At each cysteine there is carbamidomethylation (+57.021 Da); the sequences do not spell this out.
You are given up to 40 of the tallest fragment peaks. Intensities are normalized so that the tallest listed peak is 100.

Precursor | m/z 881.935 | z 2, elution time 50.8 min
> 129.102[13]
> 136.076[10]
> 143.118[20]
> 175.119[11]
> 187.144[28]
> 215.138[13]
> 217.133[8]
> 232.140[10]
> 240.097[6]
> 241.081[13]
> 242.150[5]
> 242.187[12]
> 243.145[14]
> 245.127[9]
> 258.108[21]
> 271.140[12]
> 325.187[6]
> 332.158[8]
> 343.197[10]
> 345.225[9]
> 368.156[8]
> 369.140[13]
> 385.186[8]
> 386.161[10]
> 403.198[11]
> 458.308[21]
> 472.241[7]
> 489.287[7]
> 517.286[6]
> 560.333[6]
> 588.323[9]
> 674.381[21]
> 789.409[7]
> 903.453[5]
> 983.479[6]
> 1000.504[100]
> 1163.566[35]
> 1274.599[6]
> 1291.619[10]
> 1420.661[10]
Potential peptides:
1. TLQEQYPNDTDLLGR | very strong
Modifications: none
Molecular formula: C75H119N21O28
Theoretical neutral mass: 1761.8533 Da
Bond coverage: 12 of 14
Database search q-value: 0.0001
Protein: Glycogen phosphorylase (glgP, P0AC86)
Labelled peaks: immonium Y = 136.08 | y1 = 175.12 | a2 = 187.14 | b2 = 215.14 | y2 = 232.14 | int. QE-H2O = 240.10 | int. LQ = 242.15 | int. QE = 258.11 | b3-H2O = 325.19 | b3 = 343.20 | y3 = 345.23 | y4 = 458.31 | b4 = 472.24 | y6 = 674.38 | y7 = 789.41 | y8 = 903.45 | y9-NH3 = 983.48 | y9 = 1000.50 | y10 = 1163.57 | y11-NH3 = 1274.60 | y11 = 1291.62 | y12 = 1420.66

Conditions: organism=Escherichia coli. The sample was digested using trypsin. Spectra were acquired by HCD fragmentation; the instrument was Q Exactive.